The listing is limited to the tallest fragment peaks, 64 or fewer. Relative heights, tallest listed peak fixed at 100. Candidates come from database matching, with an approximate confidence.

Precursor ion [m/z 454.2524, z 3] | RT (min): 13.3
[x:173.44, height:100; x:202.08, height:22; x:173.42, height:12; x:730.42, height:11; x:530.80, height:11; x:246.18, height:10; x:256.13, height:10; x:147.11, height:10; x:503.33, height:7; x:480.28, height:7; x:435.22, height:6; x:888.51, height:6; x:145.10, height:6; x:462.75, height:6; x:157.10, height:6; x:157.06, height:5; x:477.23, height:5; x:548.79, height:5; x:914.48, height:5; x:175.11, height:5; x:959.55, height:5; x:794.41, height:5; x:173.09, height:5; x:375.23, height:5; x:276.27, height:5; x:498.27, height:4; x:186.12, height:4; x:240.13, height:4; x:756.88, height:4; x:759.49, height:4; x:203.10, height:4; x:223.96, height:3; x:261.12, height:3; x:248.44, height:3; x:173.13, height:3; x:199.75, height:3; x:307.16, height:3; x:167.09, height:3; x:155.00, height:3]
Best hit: SNVTAEQKKEVK
ID confidence: 0.99
Also possible: none
Chemical formula: C57H101N17O21; Monoisotopic mass: 1359.7358 Da; Matched intensity: 25%; Protein: Nitrite and sulfite reductase subunit (CD630_17960, Q187A4); Residues: 2-13; Organism: Clostridioides difficile; Order not fixed by the main ion series: S1-N2, E6-K8
Ions assigned: y1 147.11; y2 246.18; y3 375.23; y4 503.33; y7 888.51; y8 959.55; y8^2 480.28; y9^2 530.80; b2 202.08

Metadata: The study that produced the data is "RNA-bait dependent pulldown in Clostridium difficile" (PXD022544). The sample derives from Clostridioides difficile 630. Sample conditions: strain: 630; material: cell lysate; extract: RNA-bait pull-down eluate (streptavidin beads). For digestion, trypsin was used. Tandem mass spectra were obtained on Orbitrap Fusion by means of HCD fragmentation.